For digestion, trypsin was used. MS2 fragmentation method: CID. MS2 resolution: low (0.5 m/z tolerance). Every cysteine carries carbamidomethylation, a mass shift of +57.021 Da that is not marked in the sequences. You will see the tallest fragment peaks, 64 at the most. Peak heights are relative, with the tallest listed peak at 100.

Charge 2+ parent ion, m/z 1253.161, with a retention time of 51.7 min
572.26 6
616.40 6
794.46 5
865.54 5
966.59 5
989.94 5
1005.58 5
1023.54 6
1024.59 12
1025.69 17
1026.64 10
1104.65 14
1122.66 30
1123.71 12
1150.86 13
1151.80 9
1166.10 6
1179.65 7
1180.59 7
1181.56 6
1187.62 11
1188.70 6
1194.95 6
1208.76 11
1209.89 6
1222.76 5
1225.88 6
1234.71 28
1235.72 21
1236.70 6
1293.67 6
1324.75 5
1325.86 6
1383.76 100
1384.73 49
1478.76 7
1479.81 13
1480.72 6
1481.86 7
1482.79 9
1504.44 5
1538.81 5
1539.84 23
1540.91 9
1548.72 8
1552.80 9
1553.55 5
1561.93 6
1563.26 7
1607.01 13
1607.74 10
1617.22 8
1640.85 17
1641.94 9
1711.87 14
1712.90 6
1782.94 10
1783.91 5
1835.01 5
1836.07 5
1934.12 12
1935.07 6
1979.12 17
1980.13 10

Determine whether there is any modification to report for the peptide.
Nope.

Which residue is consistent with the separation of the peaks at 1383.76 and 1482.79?
Difference 99.03, in line with valine (V) (residue mass 99.07).

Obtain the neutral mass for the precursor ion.
A neutral mass of 2504.307 Da follows from (m/z − 1.00728) × 2.

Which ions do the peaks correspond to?
- y5, 572.26
- y11, 1024.59
- y12 +Y, 1187.62
- y14 +PV, 1383.76
- y15 +V, 1482.79
- y16 +G, 1539.84
- y17 +T, 1640.85
- y18 +A, 1711.87
- y19 +A, 1782.94
- y21 +PV, 1979.12
- y22(2+) +A, 1025.69
- b9, 794.46
- b10 +A, 865.54
- b11 +T, 966.59
- b12 +G, 1023.54
- b13 +V, 1122.66
- b16 +PVY, 1481.86
- b17 +G, 1538.81
- b21, 1835.01
- b22 +V, 1934.12
- b12-18, 1005.58
- b13-18, 1104.65
- b13 M+1, 1123.71
- y12 M+1, 1188.70
- y14 M+1, 1384.73
- y16 M+1, 1540.91
- y17 M+1, 1641.94
- y18 M+1, 1712.90
- y19 M+1, 1783.91
- b21 M+1, 1836.07
- b22 M+1, 1935.07
- y21 M+1, 1980.13

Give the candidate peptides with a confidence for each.
GAVVEAPVAATGVPVYGGPAAVPHGYV (prob. 99%)

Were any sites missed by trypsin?
The peptide contains none.

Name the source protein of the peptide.
SAM domain-containing protein (CHLRE_10g419950v5, A0A2K3D937), residues 549 to 575.

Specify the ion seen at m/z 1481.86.
What appears at m/z 1481.86 is b16, namely the first 16 residues (GAVVEAPVAATGVPVY), charge 1+.